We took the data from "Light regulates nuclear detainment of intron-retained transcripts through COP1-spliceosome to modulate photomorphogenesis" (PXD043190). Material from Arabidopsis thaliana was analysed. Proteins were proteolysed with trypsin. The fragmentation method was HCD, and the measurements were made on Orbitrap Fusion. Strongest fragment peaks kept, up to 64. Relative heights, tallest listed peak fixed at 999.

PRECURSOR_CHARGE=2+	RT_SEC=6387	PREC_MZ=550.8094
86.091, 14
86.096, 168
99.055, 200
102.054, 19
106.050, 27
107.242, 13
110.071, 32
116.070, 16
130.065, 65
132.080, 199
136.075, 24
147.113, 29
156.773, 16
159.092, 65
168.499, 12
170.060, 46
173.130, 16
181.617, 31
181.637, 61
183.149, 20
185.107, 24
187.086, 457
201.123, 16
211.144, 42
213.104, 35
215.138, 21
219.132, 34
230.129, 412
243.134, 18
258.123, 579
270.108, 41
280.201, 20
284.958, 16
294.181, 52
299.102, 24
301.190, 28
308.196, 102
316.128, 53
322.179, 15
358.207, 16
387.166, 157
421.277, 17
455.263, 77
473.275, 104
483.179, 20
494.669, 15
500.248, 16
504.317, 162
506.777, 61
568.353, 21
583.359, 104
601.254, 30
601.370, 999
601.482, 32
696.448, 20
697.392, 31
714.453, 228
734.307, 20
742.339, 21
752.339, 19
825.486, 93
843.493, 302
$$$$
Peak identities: 601.370 is y5 | 258.123 is b2 | 230.129 is a2 | 843.493 is y7 | 714.453 is y6 | 86.096 is immonium L/I | 504.317 is y4 | 387.166 is b3 | 308.196 is int(LPP) | 825.486 is y7-H2O | 455.263 is int(PPLF) | 159.092 is immonium W | 506.777 is y8-NH3++ | 316.128 is int(WE) | 294.181 is y2 | 211.144 is int(LP) | 147.113 is y1 | 301.190 is y5++ | 215.138 is int(EL-CO) | 183.149 is int(LP-CO) | 102.054 is immonium E | 243.134 is int(EL) | 421.277 is int(LPPL) | 500.248 is b4
What it could be:
1) AWELPPLFK | 0.99
Elemental formula: C56H81N11O12
Precursor mass error: -2.2 ppm
Cleavages seen: 6 of 8
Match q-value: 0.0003
Precursor neutral mass: 1099.604 Da
Cleavage: one end was not made by the enzyme
Stretches of unproven order: A1-W2, P6-L7